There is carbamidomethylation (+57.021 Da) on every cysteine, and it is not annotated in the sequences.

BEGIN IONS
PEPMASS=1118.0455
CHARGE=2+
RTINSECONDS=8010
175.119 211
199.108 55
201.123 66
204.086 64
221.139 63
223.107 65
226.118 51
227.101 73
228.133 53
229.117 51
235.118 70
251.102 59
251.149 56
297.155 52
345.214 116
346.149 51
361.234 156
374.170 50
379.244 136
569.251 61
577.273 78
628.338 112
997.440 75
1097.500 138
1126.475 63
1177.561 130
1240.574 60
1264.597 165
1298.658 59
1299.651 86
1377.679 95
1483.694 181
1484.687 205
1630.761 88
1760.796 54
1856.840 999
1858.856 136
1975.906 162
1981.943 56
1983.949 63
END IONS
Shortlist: {"KLHPEFPFIEAEVEYACR": 0.90}
Calculated monoisotopic mass: 2234.0830 Da
Intensity explained: 60%
Bonds covered: 7 of 17
Measured neutral mass: 2234.076 Da
Marked peaks: y1 +R 175.119, y4 +YAC 569.251, y8 997.440, y9 +E 1126.475, y12 +PFI 1483.694, y13 +F 1630.761, y15 +PE 1856.840, b3 +KLH 379.244, y16-18 1975.906, b3-18 361.234, internal PE-28 199.108, internal EV-28 201.123, internal PE 227.101, internal EV 229.117, internal HP 235.118, internal LH 251.149, internal PEF 374.170, y12+i 1484.687

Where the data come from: Sample: Schistosoma mansoni. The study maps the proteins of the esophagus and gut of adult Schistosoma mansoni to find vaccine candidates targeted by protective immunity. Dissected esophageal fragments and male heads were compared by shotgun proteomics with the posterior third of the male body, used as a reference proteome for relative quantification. The sample: material: male head; time: adult, 45 days after mouse infection; sex: male. enzyme=trypsin.